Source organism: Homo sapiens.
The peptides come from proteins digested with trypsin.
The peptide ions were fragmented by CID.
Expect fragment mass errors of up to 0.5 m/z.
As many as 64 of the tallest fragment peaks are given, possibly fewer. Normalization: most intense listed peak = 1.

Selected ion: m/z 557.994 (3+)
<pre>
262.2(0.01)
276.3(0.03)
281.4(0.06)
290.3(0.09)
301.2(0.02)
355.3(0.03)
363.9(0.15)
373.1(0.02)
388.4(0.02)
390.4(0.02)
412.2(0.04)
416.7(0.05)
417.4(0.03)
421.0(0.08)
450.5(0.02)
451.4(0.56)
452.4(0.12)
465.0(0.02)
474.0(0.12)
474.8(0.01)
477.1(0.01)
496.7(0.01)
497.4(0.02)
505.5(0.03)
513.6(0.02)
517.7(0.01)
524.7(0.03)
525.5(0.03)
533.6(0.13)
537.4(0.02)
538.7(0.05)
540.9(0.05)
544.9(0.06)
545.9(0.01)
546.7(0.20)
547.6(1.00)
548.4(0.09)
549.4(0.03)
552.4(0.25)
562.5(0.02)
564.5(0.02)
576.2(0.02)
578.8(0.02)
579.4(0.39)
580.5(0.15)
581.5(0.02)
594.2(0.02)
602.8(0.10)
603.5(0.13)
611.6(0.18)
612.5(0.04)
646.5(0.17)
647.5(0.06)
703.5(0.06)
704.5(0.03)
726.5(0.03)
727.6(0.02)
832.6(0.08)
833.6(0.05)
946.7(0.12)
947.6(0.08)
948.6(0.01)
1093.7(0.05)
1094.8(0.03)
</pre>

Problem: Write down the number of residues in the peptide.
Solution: Residues: 9.

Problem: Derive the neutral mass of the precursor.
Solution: 1670.960 Da = 3 × (m/z − 1.00728).

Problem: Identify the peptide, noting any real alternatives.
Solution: (tmtpro)-DLLGENFQK(tmtpro) (very strong)

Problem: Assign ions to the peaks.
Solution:
mz,ion
290.3,y(2)(2+)
363.9,y(3)(2+)
416.7,b(5)(2+)
421.0,y(4)(2+)
451.4,y(1)
452.4,y(1)+i
465.0,b(6)-18(2+)
474.0,b(6)(2+)
547.6,b(7)(2+)
552.4,precursor-18(3+)
579.4,y(2)
580.5,y(2)+i
611.6,b(8)(2+)
646.5,b(3)
647.5,b(3)+i
703.5,b(4)
704.5,b(4)+i
726.5,y(3)
727.6,y(3)+i
832.6,b(5)
833.6,b(5)+i
946.7,b(6)
947.6,b(6)+i
1093.7,b(7)
1094.8,b(7)+i

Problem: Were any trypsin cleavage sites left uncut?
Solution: It has none.

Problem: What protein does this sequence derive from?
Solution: E3 ubiquitin-protein ligase ZNF598 (ZNF598, Q86UK7), residues 801 to 809.

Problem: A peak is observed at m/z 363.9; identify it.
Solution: That's y(3)(2+) at m/z 363.9, in other words the last 3 residues (FQK), charge 2+.